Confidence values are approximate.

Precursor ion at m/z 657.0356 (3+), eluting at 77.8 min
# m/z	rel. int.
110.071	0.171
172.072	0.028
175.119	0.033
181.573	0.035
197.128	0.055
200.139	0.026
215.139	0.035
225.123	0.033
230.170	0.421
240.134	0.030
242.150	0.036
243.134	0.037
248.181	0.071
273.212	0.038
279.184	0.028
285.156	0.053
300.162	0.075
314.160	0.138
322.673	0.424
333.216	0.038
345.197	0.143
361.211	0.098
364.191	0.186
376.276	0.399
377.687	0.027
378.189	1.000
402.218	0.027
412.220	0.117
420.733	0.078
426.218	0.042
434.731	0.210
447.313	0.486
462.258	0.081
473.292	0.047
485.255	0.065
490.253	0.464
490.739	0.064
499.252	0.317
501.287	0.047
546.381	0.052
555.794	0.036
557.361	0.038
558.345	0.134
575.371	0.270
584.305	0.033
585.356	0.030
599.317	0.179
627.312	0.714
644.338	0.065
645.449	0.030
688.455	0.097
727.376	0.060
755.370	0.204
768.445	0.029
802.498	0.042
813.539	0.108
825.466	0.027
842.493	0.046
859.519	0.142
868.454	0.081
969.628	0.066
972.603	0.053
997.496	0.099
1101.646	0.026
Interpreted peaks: 376.276 is y1, 447.313 is y2, 575.371 is y3, 688.455 is y4, 802.498 is y5, 859.519 is y6, 972.603 is y7, 1101.646 is y8, 361.211 is b1, 490.253 is b2, 627.312 is b3, 314.160 is b3++, 755.370 is b4, 378.189 is b4++, 868.454 is b5, 434.731 is b5++, 997.496 is b6, 499.252 is b6++, 555.794 is b7++, 584.305 is b8++, 557.361 is y3-H2O, 558.345 is y3-NH3, 842.493 is y6-NH3, 426.218 is b5-NH3++, 490.739 is b6-NH3++, 333.216 is a1, 462.258 is a2, 599.317 is a3, 727.376 is a4, 172.072 is int GN, 215.139 is int LE-CO, 225.123 is int LE-H2O, 242.150 is int QL, 243.134 is int LE, 285.156 is int LGN, 110.071 is imm H, 230.170 is cleaved tag
Assignment: [+229.1629]-MEHQLELGNLQAK[+229.1629]
Match confidence: 0.99
Chemical formula: C80[13C]8H147N21[15N]2O25S
Calculated mass: 1968.0868 Da
Mass error: -0.9 ppm
Bonds covered: 12 of 12
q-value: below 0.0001
Neutral mass: 1968.085 Da

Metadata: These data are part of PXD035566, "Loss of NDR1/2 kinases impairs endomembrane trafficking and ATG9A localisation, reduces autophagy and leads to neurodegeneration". The sample analysed here came from Mus musculus. The sample: strain: C57BL/6J background; material: hippocampus; time: postnatal day 20; extract: total proteome (phospho-enrichment flow-through), high-pH reversed-phase fraction; tmt mix: 5 control and 5 Ndr1/2 double knockout hippocampi; fraction: high-pH fraction 4. Digest: trypsin. The spectra come from Orbitrap Eclipse, and fragmentation was by HCD.